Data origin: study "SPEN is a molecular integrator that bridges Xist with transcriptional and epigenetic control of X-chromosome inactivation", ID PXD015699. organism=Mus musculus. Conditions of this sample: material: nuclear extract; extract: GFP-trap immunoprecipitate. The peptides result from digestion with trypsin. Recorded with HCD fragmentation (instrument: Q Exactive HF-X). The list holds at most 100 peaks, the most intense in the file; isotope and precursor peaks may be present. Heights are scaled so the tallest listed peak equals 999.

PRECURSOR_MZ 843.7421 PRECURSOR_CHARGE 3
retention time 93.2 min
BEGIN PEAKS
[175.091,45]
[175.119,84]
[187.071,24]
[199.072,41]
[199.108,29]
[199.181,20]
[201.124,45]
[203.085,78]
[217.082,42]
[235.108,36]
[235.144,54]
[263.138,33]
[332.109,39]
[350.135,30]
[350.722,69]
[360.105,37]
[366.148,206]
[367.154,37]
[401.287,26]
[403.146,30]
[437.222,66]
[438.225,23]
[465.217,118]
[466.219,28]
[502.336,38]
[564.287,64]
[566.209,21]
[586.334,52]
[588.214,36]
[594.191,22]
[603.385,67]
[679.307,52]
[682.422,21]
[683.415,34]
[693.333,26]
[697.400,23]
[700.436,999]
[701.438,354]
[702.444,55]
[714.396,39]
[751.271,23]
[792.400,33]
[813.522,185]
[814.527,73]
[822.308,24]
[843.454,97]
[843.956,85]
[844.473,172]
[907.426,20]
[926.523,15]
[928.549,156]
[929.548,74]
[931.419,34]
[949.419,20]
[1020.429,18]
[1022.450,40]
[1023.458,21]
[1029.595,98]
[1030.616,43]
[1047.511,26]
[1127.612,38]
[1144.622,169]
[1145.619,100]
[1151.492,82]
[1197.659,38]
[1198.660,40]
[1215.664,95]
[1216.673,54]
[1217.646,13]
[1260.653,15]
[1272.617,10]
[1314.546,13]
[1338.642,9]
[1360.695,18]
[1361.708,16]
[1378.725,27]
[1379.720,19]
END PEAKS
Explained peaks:
- 175.119: y1
- 401.287: y3
- 502.336: y4
- 603.385: y5
- 700.436: y6
- 350.722: y6^2+
- 813.522: y7
- 928.549: y8
- 1029.595: y9
- 1144.622: y10
- 1215.664: y11
- 1378.725: y12
- 203.085: b2
- 366.148: b3
- 465.217: b4
- 564.287: b5
- 679.307: b6
- 792.400: b7
- 907.426: b8
- 1022.450: b9
- 1151.492: b10
- 1314.546: b11
- 682.422: y6-H2O
- 683.415: y6-NH3
- 1197.659: y11-H2O
- 175.091: a2
- 437.222: a4
- 187.071: int(AD)
- 199.072: int(DT-H2O)
- 199.108: int(PT)
- 217.082: int(DT)
- 235.108: int(AY)
- 235.144: int(YV-CO)
- 263.138: int(YV)
- 332.109: int(DTD)
- 350.135: int(YAD)
- 360.105: int(DDE)
- 403.146: int(ADTD)
- 367.154: b3 isotope
- 438.225: a4 isotope
- 466.219: b4 isotope
- 701.438: y6 isotope
- 702.444: y6 2nd isotope
- 814.527: y7 isotope
- 929.548: y8 isotope
- 1023.458: b9 isotope
- 1145.619: y10 isotope
- 1198.660: y11-H2O isotope
- 1216.673: y11 isotope
- 1379.720: y12 isotope
Candidate: MAYVVDLDDEYADTDIPTTLIR 0.99
Modified residues: none; Formula: C111H173N25O40S; Monoisotopic mass: 2528.1992 Da; Error: +2.1 ppm; Bond coverage: 19 of 21; Protein: Protein Red (Ik, Q9Z1M8); Residues: 237-258; Neutral mass: 2528.204 Da